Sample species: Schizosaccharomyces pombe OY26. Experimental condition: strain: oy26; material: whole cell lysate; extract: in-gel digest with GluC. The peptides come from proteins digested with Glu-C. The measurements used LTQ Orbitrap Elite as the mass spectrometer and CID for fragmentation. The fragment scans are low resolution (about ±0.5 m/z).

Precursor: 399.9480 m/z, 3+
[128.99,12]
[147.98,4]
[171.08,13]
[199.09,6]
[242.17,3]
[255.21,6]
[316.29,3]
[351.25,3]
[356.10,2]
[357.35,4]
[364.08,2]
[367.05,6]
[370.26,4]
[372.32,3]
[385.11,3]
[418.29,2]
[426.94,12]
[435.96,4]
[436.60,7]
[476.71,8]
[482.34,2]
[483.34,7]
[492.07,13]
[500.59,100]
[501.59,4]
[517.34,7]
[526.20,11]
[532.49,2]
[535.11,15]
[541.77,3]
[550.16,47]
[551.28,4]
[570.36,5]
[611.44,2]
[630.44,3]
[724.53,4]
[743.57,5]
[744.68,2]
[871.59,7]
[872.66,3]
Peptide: VVKKLLKLKE - 0.99
Modifications: none
Chemical formula: C57H108N14O13
Calculated monoisotopic mass: 1196.8220 Da
Error: +0.1 ppm
Matched intensity: 63%
Bond coverage: 7 of 9
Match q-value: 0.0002
Source protein: Threonine--tRNA ligase, cytoplasmic (ths1, P87144)
Measured neutral mass: 1196.822 Da
Order not shown by the fragments: K7-K9
Fragment annotation:
[128.99,12] ?
[147.98,4] y1
[171.08,13] a2
[199.09,6] b2
[242.17,3] ?
[255.21,6] ?
[316.29,3] ?
[351.25,3] ?
[356.10,2] ?
[357.35,4] ?
[364.08,2] ?
[367.05,6] ?
[370.26,4] ?
[372.32,3] ?
[385.11,3] ?
[418.29,2] ?
[426.94,12] ?
[435.96,4] ?
[436.60,7] ?
[476.71,8] ?
[482.34,2] ?
[483.34,7] ?
[492.07,13] y8-NH3(2+)
[500.59,100] y8(2+)
[501.59,4] ?
[517.34,7] y4
[526.20,11] b9(2+)
[532.49,2] ?
[535.11,15] ?
[541.77,3] ?
[550.16,47] y9(2+)
[551.28,4] ?
[570.36,5] ?
[611.44,2] ?
[630.44,3] y5
[724.53,4] ?
[743.57,5] y6
[744.68,2] y6 13C
[871.59,7] y7
[872.66,3] y7 13C